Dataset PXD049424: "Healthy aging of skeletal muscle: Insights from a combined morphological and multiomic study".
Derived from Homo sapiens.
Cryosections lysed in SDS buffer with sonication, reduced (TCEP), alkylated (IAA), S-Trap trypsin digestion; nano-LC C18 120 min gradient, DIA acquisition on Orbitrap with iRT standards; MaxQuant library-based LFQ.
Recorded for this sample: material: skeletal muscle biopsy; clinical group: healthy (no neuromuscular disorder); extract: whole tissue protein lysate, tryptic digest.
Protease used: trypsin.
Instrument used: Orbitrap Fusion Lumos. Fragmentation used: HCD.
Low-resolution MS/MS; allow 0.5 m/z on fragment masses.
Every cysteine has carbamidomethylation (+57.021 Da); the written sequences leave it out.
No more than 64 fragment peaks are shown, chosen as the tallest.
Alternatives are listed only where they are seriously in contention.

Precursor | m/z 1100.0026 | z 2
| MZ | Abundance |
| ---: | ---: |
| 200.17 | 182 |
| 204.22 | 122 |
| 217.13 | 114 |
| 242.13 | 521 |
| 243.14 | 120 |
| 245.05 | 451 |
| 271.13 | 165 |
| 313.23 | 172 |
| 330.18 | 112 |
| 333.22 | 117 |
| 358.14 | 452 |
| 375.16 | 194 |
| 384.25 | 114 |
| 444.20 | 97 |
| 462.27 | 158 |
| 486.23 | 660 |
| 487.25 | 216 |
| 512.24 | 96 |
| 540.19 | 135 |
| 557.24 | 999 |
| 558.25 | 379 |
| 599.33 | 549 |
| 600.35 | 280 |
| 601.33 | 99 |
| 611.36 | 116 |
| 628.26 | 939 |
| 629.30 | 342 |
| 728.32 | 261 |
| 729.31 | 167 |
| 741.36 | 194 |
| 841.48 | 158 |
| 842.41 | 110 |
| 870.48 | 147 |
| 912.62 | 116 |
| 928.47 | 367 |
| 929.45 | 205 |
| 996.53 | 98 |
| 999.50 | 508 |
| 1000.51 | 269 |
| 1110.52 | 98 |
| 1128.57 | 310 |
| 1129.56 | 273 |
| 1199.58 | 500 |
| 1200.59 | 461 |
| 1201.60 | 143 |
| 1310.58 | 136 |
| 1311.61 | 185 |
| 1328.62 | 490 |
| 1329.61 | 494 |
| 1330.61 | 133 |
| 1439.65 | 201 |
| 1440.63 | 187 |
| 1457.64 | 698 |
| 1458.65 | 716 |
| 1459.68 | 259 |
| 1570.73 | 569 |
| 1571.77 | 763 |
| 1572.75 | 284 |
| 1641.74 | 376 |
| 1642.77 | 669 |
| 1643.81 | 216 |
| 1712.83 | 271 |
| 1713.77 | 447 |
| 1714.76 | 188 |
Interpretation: SELQ(-17.03)TSLEEAEASLEHEEGK
Confidence: 60%
Lower-ranked matches: other [40%]
Precursor neutral mass: 2197.991 Da
Ion assignments:
- y(2), 204.22
- b(2), 217.13
- b(3), 330.18
- y(3), 333.22
- y(4)-H2O, 444.20
- y(4), 462.27
- y(5), 599.33
- b(6)-H2O, 611.36
- y(6), 728.32
- y(7), 841.48
- y(7) 13C, 842.41
- y(8), 928.47
- y(8) 13C, 929.45
- y(9), 999.50
- b(9), 1000.51
- y(10)-H2O, 1110.52
- y(10), 1128.57
- y(10) 13C, 1129.56
- y(11), 1199.58
- y(12)-H2O, 1310.58
- y(12)-NH3, 1311.61
- y(12), 1328.62
- y(12) 13C, 1329.61
- y(13)-H2O, 1439.65
- y(13), 1457.64
- y(13) 13C, 1458.65
- y(14), 1570.73